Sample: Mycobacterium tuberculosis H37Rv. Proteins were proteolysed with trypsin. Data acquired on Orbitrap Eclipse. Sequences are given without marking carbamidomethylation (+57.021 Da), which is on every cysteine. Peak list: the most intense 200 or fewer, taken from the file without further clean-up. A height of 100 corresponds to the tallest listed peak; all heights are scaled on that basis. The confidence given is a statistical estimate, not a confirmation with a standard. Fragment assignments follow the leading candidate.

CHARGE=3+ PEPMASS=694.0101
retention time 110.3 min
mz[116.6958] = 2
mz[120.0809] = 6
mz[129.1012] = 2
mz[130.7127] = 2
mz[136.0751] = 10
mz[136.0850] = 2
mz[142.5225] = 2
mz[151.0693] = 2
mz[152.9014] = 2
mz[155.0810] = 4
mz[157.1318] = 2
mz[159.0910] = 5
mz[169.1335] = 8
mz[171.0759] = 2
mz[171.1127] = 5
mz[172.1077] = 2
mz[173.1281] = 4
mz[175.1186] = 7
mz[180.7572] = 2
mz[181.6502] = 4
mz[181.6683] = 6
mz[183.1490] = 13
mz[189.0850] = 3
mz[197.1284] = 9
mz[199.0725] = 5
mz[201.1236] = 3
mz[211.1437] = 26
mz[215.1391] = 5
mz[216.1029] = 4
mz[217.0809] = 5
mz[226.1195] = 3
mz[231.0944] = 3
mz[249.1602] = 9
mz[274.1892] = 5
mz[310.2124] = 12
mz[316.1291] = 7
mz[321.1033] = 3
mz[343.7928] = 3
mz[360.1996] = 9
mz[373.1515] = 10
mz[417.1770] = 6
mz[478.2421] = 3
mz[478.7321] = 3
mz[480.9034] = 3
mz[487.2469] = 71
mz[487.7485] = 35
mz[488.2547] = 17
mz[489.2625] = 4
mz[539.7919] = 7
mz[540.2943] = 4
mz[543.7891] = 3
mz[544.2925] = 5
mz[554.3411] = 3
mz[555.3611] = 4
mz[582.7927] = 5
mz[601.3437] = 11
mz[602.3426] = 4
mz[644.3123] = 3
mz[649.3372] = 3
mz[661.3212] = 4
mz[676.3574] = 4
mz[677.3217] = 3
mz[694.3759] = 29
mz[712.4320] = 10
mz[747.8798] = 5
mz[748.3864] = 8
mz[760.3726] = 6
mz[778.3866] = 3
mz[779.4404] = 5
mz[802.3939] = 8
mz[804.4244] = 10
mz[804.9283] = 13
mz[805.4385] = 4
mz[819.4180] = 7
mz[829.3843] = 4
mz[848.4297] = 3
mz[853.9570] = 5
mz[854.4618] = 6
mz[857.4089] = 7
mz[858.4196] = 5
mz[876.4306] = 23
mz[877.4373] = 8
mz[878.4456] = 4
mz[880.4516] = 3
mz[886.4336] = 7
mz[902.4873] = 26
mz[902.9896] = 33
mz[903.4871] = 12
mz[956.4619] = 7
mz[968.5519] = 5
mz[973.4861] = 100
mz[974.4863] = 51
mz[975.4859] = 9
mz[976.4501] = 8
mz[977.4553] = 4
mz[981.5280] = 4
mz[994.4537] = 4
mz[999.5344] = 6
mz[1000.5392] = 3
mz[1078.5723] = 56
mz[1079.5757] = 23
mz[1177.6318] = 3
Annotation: 175.1186 = y1, 360.1996 = y3, 601.3437 = y5, 819.4180 = y6, 876.4306 = y7, 973.4861 = y8, 487.2469 = y8 2+, 543.7891 = y9 2+, 316.1291 = b2, 417.1770 = b3, 778.3866 = b6, 994.4537 = b8, 802.3939 = y6-NH3, 956.4619 = y8-NH3, 478.7321 = y8-NH3 2+, 760.3726 = b6-H2O, 976.4501 = b8-H2O, 155.0810 = internal PG, 183.1490 = internal LP-CO, 197.1284 = internal LT-H2O, 199.0725 = internal SE-H2O, 211.1437 = internal LP, 215.1391 = internal LT, 217.0809 = internal SE, 373.1515 = internal PGW[Dioxidation], 120.0809 = immonium F, 159.0910 = immonium W, 487.7485 = y8 2+ iso1, 488.2547 = y8 2+ iso2, 602.3426 = y5 iso1, 877.4373 = y7 iso1, 878.4456 = y7 iso2, 974.4863 = y8 iso1, 975.4859 = y8 iso2, 977.4553 = b8-H2O iso1
Rank 1: WETFLTSELPGW[Dioxidation]LQANR - 0.90
Modifications: dioxidation on W12
Formula: C95H138N24O29
Precursor mass error: +1.1 ppm
Share of listed intensity explained: 52%
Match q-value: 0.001
Protein: Diacylglycerol acyltransferase/mycolyltransferase Ag85A (fbpA, P9WQP3)
Precursor neutral mass: 2079.008 Da
Order not fixed by the main ion series: W1-E2, F4-T6, S7-E8, L13-Q14, A15-N16